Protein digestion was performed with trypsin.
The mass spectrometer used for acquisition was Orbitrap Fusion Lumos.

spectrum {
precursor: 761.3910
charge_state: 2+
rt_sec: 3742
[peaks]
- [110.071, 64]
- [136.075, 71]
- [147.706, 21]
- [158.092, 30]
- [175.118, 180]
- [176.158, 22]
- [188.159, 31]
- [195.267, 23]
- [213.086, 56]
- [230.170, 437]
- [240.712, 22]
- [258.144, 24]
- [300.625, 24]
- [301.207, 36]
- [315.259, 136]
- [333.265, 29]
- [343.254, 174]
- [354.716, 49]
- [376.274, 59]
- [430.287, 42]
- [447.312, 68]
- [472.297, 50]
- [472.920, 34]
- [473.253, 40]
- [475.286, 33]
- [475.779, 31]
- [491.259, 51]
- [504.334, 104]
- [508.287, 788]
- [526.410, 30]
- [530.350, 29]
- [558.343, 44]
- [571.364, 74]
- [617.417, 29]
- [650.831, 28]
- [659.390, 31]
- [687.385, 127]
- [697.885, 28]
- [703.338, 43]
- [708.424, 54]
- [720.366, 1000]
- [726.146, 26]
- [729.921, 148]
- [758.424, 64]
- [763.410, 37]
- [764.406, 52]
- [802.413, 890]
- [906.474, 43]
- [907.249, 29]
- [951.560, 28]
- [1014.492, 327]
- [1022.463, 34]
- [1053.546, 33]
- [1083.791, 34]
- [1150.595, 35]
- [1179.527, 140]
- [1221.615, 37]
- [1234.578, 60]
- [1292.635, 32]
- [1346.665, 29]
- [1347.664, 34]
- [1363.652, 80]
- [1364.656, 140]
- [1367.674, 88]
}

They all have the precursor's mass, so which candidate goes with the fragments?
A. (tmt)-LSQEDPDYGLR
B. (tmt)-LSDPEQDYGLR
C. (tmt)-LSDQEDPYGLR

Pick A, (tmt)-LSQEDPDYGLR.

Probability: 99%
Assignments:
  175.118 y(1) +R
  508.287 y(4) +YGL
  720.366 y(6) +PD
  1179.527 y(10)
  343.254 b(1) +(tmt)-L
  430.287 b(2) +S
  558.343 b(3) +Q
  687.385 b(4) +E
  802.413 b(5) +D
  1014.492 b(7) +PD
  1234.578 b(9) +YG
  1347.664 b(10) +L
  158.092 y(1)-NH3
  491.259 y(4)-NH3
  703.338 y(6)-NH3
  315.259 a(1)
  530.350 a(3)
  659.390 a(4)
  213.086 int DP
  136.075 immonium Y
  230.170 intact tag